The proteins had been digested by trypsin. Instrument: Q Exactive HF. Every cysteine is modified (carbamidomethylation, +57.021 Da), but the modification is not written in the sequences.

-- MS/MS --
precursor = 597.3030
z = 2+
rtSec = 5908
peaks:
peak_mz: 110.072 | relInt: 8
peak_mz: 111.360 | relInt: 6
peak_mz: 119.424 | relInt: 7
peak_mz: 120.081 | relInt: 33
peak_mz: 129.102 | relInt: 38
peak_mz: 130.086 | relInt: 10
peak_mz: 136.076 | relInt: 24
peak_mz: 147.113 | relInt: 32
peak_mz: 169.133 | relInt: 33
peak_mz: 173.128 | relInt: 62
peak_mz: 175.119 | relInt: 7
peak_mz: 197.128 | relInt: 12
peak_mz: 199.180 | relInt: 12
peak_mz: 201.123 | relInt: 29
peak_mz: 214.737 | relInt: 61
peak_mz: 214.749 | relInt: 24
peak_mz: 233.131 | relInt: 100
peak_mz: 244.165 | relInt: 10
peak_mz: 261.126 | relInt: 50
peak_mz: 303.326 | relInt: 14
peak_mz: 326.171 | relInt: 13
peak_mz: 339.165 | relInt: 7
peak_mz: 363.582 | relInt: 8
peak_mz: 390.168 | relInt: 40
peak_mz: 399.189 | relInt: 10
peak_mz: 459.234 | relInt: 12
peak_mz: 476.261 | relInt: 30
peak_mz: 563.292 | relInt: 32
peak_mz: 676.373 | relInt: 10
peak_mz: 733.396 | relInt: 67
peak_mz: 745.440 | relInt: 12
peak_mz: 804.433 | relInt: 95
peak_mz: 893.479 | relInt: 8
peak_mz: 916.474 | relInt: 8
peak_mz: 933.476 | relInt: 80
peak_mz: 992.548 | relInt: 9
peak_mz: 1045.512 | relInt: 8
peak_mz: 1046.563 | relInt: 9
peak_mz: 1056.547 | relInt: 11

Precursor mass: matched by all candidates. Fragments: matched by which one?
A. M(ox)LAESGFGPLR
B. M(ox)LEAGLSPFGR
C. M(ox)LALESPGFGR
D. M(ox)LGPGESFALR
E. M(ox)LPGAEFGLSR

B

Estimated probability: 99%
Peak annotations: Imm-F at 120.081, LS-CO internal at 173.128, y1 at 175.119, b2-CH4SO at 197.128, LS internal at 201.123, a2 at 233.131, b2 at 261.126, b3-CH4SO at 326.171, b3 at 390.168, y4-NH3 at 459.234, y4 at 476.261, y5 at 563.292, y6 at 676.373, y7 at 733.396, y8 at 804.433, y9 at 933.476, y10 at 1046.563